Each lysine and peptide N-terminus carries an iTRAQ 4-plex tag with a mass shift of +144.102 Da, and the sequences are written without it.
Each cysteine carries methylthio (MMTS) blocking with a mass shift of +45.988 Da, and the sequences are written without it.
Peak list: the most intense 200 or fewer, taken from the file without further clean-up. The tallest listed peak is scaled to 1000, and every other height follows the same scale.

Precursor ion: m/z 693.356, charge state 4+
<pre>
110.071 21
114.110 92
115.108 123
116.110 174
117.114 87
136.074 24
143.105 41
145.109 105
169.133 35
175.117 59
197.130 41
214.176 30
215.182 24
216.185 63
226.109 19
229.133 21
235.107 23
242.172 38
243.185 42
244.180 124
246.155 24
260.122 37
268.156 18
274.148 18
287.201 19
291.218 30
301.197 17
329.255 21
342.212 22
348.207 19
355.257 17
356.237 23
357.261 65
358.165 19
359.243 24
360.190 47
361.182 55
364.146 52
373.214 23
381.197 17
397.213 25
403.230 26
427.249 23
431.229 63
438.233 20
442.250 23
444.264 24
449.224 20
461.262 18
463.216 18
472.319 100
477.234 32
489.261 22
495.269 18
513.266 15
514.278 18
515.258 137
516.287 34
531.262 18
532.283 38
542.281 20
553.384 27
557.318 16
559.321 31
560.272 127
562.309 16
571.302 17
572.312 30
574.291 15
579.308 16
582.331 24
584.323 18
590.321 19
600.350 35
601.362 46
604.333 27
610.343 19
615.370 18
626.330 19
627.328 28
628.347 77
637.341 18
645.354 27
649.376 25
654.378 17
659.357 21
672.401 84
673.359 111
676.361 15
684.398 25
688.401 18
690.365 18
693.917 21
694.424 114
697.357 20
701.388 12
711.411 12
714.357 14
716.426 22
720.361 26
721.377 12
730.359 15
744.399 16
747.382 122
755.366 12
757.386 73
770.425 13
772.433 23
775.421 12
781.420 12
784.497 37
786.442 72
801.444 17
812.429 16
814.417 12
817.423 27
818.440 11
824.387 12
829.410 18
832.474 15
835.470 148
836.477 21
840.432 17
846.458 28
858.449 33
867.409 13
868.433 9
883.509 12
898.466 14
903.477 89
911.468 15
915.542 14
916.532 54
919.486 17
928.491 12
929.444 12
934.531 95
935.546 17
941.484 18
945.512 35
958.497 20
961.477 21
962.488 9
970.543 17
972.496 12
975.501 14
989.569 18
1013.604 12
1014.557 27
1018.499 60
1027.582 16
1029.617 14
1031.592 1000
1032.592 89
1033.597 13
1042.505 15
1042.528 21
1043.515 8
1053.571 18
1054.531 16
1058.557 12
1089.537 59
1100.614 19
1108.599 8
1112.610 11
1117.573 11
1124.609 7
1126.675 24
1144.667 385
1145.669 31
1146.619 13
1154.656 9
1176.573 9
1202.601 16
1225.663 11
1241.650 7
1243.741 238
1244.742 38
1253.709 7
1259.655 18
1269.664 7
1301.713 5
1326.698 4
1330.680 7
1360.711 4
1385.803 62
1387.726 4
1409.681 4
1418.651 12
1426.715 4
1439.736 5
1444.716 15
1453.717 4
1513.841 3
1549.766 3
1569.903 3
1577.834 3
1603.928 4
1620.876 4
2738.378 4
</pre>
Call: DTPGIETTTGPLGQGLANGVGMALAER
P(correct): 0.90
Other candidates: none close
Mods: only the fixed ones
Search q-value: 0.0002
Protein's organism: Acidithiobacillus ferrooxidans
Order not shown by the fragments: D1-T2, P3-G4, T8-G10, P11-N18, A23-E26
Labelled peaks: reporter 114.110 | reporter 115.108 | reporter 116.110 | reporter 117.114 | tag ion 145.109 | y1+ 175.117 | y3-NH3+ 358.165 | b2+ 361.182 | b4+ 515.258 | y5+ 559.321 | a5+ 600.350 | b5-H2O+ 610.343 | b5+ 628.347 | y6+ 690.365 | y7-NH3+ 730.359 | y7+ 747.382 | b6+ 757.386 | y17-H2O++ 818.440 | y8-NH3+ 829.410 | b7-H2O+ 840.432 | y8+ 846.458 | b7+ 858.449 | y9+ 903.477 | b8-H2O+ 941.484 | b9-H2O+ 1042.528 | b10+ 1117.573 | y13-NH3+ 1241.650 | y15-NH3+ 1426.715

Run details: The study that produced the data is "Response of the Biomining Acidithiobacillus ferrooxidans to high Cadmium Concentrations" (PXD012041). organism=Acidithiobacillus ferrooxidans ATCC 53993. Proteins were digested with trypsin. The mass spectrometer used for acquisition was TripleTOF 5600.